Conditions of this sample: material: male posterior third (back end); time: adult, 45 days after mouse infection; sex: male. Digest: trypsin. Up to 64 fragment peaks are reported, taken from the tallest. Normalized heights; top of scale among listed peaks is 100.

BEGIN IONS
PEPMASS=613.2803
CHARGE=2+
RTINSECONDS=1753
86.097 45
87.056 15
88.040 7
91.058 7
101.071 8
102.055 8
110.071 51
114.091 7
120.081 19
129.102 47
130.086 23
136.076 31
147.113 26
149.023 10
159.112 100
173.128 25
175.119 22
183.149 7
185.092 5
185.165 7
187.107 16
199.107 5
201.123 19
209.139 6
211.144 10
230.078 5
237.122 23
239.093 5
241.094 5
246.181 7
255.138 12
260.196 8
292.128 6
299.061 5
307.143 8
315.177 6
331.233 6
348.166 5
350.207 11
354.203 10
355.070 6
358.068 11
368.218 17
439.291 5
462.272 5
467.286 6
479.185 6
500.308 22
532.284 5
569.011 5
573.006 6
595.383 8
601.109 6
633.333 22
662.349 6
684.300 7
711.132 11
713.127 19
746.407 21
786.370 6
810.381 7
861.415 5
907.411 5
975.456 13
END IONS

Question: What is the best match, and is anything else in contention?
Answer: SVNDSNM[+15.9949]MALK 0.90 or SVNDSNMM[+15.9949]ALK 0.05
The fragments leave the site open.

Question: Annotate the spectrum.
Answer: 147.113 y1 | 260.196 y2 | 331.233 y3 | 462.272 y4 | 810.381 y7 | 187.107 b2 | 129.102 y1-H2O | 130.086 y1-NH3 | 861.415 y8-CH4SO | 975.456 y9-CH4SO | 159.112 a2 | 86.097 L/I immonium | 87.056 N immonium | 88.040 D immonium

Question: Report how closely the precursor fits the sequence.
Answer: The expected m/z is 613.2812, making the error -1.5 ppm.

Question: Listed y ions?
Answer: y1, y2, y3, y4 and y7.

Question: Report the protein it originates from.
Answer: Putative endophilin B1 (A0A3Q0KS21), residues 217 to 227.

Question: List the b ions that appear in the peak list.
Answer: b2.